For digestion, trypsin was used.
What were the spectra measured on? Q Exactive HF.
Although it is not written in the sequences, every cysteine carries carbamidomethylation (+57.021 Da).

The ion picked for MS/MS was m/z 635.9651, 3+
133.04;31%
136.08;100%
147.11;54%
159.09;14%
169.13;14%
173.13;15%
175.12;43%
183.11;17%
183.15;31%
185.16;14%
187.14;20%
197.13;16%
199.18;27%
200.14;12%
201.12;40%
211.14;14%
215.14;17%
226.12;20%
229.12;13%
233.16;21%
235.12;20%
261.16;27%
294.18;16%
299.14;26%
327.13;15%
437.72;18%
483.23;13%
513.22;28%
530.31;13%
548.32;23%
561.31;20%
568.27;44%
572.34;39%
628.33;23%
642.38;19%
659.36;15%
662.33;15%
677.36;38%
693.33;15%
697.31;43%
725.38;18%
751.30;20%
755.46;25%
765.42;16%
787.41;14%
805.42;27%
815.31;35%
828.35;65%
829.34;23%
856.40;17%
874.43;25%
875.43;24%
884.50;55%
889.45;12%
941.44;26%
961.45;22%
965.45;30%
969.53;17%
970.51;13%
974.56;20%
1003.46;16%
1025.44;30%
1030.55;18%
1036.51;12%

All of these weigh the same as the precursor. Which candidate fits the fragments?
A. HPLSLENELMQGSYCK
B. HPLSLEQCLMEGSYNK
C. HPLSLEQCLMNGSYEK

Which one? B, HPLSLEQCLMEGSYNK. Matches (b and y ions) = 4 for A, 12 for B and 10 for C.

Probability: 99%
Ions assigned: 136.08 Imm-Y; 828.35 y7; 147.11 y1; 568.27 y5; 697.31 y6; 677.36 b6; 133.04 Imm-C(cam); 965.45 b8; 261.16 y2; 805.42 b7; 941.44 y8; 548.32 b5; 235.12 b2; 659.36 b6-18; 787.41 b7-18; 530.31 b5-18; 483.23 b8(2+)